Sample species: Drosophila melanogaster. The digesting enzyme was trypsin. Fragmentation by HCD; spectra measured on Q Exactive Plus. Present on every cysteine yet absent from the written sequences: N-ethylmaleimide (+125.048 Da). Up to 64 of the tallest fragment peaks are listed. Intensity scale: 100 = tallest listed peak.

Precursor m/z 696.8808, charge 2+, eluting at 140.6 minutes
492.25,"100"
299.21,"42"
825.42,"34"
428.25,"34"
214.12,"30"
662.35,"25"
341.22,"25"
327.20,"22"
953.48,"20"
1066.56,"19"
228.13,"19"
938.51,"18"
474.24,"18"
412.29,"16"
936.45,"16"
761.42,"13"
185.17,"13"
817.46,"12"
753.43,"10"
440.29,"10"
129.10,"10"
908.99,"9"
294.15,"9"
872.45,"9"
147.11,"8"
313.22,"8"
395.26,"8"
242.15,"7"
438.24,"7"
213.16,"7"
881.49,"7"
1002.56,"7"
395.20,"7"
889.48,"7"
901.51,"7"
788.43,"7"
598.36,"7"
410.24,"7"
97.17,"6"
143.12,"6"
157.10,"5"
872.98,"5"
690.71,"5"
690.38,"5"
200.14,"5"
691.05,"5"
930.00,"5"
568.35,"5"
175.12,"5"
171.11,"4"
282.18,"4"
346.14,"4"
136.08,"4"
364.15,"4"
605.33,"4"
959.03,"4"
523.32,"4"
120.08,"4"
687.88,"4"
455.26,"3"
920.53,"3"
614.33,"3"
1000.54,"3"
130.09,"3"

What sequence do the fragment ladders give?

A neutral mass of 1391.747 Da follows from the precursor at m/z 696.8808 with charge 2+.

The y ladder begins at 19.018 (water plus a proton) and is read from the C-terminus:
y1 147.11: +128.09 = K
y2 294.15: +147.04 = M(+15.99)
y3 395.20: +101.05 = T
y4 492.25: +97.05 = P
y5 605.33: +113.08 = L/I
y6 662.35: +57.02 = G
y7 825.42: +163.07 = Y
y8 953.48: +128.06 = Q
y9 1066.56: +113.08 = L/I
MH+ - last y ion: 326.19 = a gap (residues unknown)

With a proton (1.007) as the starting point, the b ladder from the N-terminus reads:
b ion 157.10: +156.09 = possibly R, or G + V
b ion 214.12: +57.02 = G
b ion 327.20: +113.08 = L/I
b ion 440.29: +113.09 = L/I
b ion 568.35: +128.06 = Q
b ion 788.43: +220.08 = possibly G + Y
b ion 901.51: +113.08 = L/I

Combined: {156.09}GLLQYGLPTM[Oxidation]K. These steps give only the mass of each gap. L = Leu or Ile.

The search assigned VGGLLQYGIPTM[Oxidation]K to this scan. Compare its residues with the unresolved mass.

The gap of 156.09 is VG, calculated 156.090.
Calculated mass 1391.748 Da; observed 1391.747 Da.

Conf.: very high, 99%
Peaks accounted for:
y1: 147.11
y2: 294.15
y3: 395.20
y4: 492.25
y5: 605.33
y6: 662.35
y7: 825.42
y8: 953.48
y9: 1066.56
b2: 157.10
b3: 214.12
b4: 327.20
b5: 440.29
b6: 568.35
b8: 788.43
b9: 901.51
y1-NH3: 130.09
y4-CH4SO: 428.25
y4-H2O: 474.24
y6-CH4SO: 598.36
y7-CH4SO: 761.42
y8-CH4SO: 889.48
y8-NH3: 936.45
y9-CH4SO: 1002.56
a2: 129.10
a4: 299.21
a5: 412.29
precursor-H2O^2: 687.88
internal GL-CO: 143.12
internal GL: 171.11
internal GGL: 228.13
internal LQ: 242.15
internal GGLL: 341.22
internal PTM[Oxidation]: 346.14
immonium Y: 136.08